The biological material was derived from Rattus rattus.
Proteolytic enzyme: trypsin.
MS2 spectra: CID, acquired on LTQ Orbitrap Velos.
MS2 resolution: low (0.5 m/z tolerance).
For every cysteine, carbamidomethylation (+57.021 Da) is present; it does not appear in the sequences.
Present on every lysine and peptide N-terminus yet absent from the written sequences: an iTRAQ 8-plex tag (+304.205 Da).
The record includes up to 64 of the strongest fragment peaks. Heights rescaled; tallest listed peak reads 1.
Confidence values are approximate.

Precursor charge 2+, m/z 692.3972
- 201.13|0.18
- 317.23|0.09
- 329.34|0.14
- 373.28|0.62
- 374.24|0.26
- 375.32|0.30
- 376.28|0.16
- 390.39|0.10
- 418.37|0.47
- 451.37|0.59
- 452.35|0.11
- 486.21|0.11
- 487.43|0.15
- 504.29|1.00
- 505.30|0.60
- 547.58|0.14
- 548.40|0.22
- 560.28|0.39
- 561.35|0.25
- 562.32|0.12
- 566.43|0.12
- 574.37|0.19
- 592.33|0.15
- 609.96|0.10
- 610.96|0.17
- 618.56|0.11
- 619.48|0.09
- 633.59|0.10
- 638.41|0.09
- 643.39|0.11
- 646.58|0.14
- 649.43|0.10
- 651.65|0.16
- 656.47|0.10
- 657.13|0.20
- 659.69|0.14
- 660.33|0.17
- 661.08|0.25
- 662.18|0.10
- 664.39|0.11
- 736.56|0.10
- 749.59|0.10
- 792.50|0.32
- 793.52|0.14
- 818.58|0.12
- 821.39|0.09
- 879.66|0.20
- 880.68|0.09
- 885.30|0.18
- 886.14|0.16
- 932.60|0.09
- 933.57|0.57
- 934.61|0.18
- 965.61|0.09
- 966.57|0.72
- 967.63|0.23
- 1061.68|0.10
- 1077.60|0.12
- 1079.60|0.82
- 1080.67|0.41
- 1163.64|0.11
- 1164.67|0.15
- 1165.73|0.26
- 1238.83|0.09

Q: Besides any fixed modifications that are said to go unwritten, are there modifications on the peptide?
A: Nope.

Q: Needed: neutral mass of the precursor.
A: 1382.780 Da, the result of (m/z minus 1.00728) times 2.

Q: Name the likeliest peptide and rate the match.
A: {"ISSPEDK": "95%"}

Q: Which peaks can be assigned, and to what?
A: y1 (451.37), y2 (566.43), y4 (792.50), y5 (879.66), y6 (966.57), b1 (418.37), b3 (592.33), b5 (818.58), b6 (933.57), y2-18 (548.40), b2-18 (487.43), b3-18 (574.37), a1 (390.39), y1 M+1 (452.35), y4 M+1 (793.52), y5 M+1 (880.68), b6 M+1 (934.61), y6 M+1 (967.63)

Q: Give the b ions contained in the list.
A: b1, b3, b5 and b6.

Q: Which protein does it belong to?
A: Nuclear receptor binding SET domain protein 2 (Nsd2, D4A9J4, Rattus norvegicus), residues 192 to 198 (shared; other genes: 1).